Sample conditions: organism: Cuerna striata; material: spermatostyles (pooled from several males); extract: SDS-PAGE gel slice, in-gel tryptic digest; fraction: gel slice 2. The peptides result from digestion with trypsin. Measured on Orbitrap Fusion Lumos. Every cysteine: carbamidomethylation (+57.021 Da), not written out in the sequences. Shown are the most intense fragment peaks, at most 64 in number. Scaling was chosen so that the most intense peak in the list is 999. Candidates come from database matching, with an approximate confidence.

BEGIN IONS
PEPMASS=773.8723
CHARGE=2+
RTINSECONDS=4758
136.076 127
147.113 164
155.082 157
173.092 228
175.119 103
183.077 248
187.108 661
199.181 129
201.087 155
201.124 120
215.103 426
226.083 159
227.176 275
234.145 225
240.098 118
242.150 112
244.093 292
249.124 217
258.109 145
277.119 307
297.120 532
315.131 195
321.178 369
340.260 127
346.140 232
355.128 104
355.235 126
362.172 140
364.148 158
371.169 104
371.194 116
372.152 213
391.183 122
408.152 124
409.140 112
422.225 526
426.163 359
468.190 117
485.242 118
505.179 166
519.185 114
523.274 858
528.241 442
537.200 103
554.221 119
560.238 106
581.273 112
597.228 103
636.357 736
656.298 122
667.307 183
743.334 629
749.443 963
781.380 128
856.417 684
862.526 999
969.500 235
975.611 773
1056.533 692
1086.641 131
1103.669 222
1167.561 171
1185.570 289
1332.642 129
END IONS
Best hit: DVFESILSQHDEK (confidence 99%)
Mods: none
Molecular formula: C67H103N17O25
Monoisotopic mass: 1545.7311 Da
Error: -0.7 ppm
Cleavages seen: 10 of 12
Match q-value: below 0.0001
Precursor neutral mass: 1545.730 Da
Annotated peaks: 147.113 is y1; 187.108 is a2; 215.103 is b2; 346.140 is internal FES-H2O; 362.172 is b3; 364.148 is internal FES; 391.183 is y3; 528.241 is y4; 560.238 is b5-H2O; 656.298 is y5; 743.334 is y6; 856.417 is y7; 969.500 is y8; 1056.533 is y9; 1167.561 is y10-H2O; 1185.570 is y10; 1332.642 is y11
Probable second peptide in the scan: EANEQLLLLTTSSK/2 at m/z 773.92, with 201.087 is b2; 234.145 is y2; 315.131 is b3; 321.178 is y3; 422.225 is y4; 523.274 is y5; 636.357 is y6; 749.443 is y7; 862.526 is y8; 975.611 is y9; 1103.669 is y10